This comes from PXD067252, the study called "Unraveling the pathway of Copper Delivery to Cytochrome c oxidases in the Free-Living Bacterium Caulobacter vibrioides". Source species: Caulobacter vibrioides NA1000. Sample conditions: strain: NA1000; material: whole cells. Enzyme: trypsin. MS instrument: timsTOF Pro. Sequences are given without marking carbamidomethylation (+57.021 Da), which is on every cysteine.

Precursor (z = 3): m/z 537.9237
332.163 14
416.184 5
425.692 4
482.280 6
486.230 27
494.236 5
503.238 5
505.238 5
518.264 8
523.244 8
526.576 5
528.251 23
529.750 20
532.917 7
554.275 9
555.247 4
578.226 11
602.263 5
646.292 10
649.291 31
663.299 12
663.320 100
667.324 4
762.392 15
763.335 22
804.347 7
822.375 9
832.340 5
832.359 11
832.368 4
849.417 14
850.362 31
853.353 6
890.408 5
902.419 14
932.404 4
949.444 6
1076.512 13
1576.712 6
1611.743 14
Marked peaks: y6 at 663.320, y6++ at 332.163, y7 at 762.392, y8 at 849.417, b4 at 486.230, b5 at 649.291, b6 at 763.335, b7 at 850.362, b7++ at 425.692, b8 at 949.444, y6-NH3 at 646.292, y10-NH3++ at 555.247, b7-H2O at 832.359, b8-NH3 at 932.404, a7 at 822.375, parent at 1611.743
Match: VRDDYNSVYT[Dehydrated]QGGR
Posterior probability: 25%
Alternatives: another sequence or form [75%]
Observed mass: 1610.749 Da